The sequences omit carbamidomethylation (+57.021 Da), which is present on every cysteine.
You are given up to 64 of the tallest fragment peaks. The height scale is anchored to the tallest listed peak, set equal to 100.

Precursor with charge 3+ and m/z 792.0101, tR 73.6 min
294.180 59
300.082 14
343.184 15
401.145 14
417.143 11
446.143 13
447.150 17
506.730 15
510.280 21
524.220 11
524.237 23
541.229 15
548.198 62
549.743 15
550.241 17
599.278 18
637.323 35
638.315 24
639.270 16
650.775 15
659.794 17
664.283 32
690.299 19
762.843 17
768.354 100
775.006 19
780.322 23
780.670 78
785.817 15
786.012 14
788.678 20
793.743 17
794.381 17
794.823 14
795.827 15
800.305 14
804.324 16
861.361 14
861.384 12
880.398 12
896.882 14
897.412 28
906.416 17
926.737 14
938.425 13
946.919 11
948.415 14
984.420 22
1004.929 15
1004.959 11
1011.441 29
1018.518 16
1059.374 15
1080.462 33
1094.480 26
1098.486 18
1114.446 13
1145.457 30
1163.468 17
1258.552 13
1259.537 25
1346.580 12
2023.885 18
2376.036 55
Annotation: 294.180 -> y2 +FK, 524.237 -> y4 +DD, 637.323 -> y5 +L, 768.354 -> y6 +M, 897.412 -> y7 +E, 1011.441 -> y8 +N, 1098.486 -> y9 +S, 549.743 -> y9²⁺, 762.843 -> y13²⁺, 1094.480 -> y18²⁺, 1163.468 -> b10, 1114.446 -> b19²⁺, 1080.462 -> y9-H2O, 541.229 -> y9-NH3²⁺, 946.919 -> y16-NH3²⁺, 447.150 -> b4-H2O, 548.198 -> b5-H2O, 1145.457 -> b10-H2O, 1258.552 -> b11-H2O, 794.823 -> b14-H2O²⁺, 786.012 -> parent-H2O³⁺, 550.241 -> y9²⁺ iso1
Top hit: EGYDTFHPSELSNEMLDDFK - secure, 99%
Formula: C104H148N24O38S
Calculated monoisotopic mass: 2373.0107 Da
Precursor mass error: -0.9 ppm
Explained intensity: 43%
Bonds covered: 11 of 19

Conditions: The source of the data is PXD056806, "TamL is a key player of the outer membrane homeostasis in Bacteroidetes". The sample was taken from Flavobacterium johnsoniae. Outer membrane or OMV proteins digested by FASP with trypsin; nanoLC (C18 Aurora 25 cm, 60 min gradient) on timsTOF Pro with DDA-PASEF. Conditions of this sample: medium: CYE medium. The peptides result from digestion with trypsin. Measurements were performed with timsTOF Pro as the instrument.